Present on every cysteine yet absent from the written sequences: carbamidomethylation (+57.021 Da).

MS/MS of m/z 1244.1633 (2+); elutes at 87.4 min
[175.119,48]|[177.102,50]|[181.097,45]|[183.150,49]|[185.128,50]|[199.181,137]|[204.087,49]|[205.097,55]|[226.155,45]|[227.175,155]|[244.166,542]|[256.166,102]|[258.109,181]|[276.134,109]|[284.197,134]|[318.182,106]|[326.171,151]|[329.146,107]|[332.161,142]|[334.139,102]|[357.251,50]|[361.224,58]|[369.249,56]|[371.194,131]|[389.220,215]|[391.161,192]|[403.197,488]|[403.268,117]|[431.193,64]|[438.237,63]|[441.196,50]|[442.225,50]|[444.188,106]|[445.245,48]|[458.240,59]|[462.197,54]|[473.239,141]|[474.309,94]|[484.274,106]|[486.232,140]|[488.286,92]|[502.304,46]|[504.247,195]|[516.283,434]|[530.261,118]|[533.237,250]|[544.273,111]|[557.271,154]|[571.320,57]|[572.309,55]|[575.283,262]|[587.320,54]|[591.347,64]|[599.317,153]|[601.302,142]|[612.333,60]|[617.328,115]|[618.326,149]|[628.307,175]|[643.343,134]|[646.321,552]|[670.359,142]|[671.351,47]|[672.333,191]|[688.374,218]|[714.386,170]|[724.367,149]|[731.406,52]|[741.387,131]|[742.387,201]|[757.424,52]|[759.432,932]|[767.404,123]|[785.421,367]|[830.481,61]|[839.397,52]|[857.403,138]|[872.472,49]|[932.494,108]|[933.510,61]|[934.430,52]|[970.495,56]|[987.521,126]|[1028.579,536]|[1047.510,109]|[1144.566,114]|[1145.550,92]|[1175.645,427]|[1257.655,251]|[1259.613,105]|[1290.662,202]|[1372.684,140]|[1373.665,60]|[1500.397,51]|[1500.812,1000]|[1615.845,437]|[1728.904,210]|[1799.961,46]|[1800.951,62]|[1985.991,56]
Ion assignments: 1500.81 [y14], 759.43 [y7], 244.17 [y2], 1028.58 [y10], 403.20 [internal APAY], 1615.85 [y15], 516.28 [internal PAYAI], 1175.65 [y11], 688.37 [b7], 389.22 [internal LGFA], 1728.90 [b17], 1290.66 [y12], 742.39 [y14-NH3^2], 391.16 [internal GFAD], 258.11 [internal ADA], 227.18 [b2], 599.32 [b6-H2O], 326.17 [internal IDP], 332.16 [internal PAY], 601.30 [internal PTAPAY], 670.36 [b7-H2O], 473.24 [internal PIDF], 199.18 [a2], 284.20 [b3], 371.19 [internal DAAI], 741.39 [b8-H2O], 987.52 [b10], 617.33 [b6], 276.13 [internal GFA], 329.15 [internal ADAA], 318.18 [internal LGF], 256.17 [internal AAI], 334.14 [internal FAD], 474.31 [a5], 591.35 [y5], 438.24 [internal PTAPA], 1800.95 [y17+i], 830.48 [y8], 1985.99 [y19], 205.10 [internal GF], 357.25 [y3], 177.10 [internal GF-CO], 185.13 [internal AI], 441.20 [internal DPID], 872.47 [b9], 445.25 [internal YAIP], 1799.96 [y17], 502.30 [b5], 226.16 [y2-H2O]
Match: ILGFADAAIDPIDFPTAPAYAIPK
How sure: 99%
Elemental formula: C119H179N25O33
Mass error: +0.9 ppm
Intensity explained: 61%
Bond coverage: 15 of 23
Order taken from the database: F4-A5, A8-I9, P11-I12, P15-T16, P18-A19, Y20-A21, P23-K24

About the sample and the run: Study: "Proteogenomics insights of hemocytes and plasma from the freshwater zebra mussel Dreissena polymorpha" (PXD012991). The sample was sourced from Dreissena polymorpha. The proteins had been digested by trypsin. The measurements were made on Q Exactive.